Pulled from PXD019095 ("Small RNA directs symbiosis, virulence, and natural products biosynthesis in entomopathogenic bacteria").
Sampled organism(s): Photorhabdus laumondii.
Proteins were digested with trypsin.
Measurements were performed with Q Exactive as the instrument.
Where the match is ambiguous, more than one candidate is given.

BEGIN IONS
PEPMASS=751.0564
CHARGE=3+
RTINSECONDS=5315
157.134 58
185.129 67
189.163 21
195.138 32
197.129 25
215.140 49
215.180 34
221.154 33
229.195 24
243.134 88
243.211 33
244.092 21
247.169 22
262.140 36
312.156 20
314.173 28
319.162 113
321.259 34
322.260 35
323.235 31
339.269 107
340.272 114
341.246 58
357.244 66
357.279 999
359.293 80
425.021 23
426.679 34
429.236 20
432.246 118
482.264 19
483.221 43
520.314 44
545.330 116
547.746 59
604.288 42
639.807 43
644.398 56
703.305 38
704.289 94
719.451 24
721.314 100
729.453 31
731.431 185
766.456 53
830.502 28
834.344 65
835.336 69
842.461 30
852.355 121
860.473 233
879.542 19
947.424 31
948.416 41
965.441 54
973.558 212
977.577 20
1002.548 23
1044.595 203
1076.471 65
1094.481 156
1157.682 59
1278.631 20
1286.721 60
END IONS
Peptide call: QTTFNEMIEIALESVLLGDK
Posterior probability: 99%
Chemical formula: C99H163N23O34S | Monoisotopic mass: 2250.1454 Da | Precursor mass error: +0.9 ppm | Explained intensity: 53% | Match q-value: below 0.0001 | Source protein: Purine nucleoside phosphorylase DeoD-type (deoD, Q7N930) | Position in protein: 219-238 | Taxon: Photorhabdus laumondii | Residues the ladder does not order: Q1-E6, D19-K20
Peak annotations: 157.134: internal IA-CO, 185.129: internal IA, 215.140: internal IE-CO, 243.134: internal IE, 244.092: internal NE, 262.140: y2, 314.173: internal EIA, 319.162: y3, 429.236: internal LESV, 432.246: y4, 545.330: y5, 644.398: y6, 703.305: b6-H2O, 704.289: b6-NH3, 721.314: b6, 731.431: y7, 834.344: b7-H2O, 835.336: b7-NH3, 842.461: y8-H2O, 852.355: b7, 860.473: y8, 947.424: b8-H2O, 948.416: b8-NH3, 965.441: b8, 973.558: y9, 1044.595: y10, 1076.471: b9-H2O, 1094.481: b9, 1157.682: y11, 1286.721: y12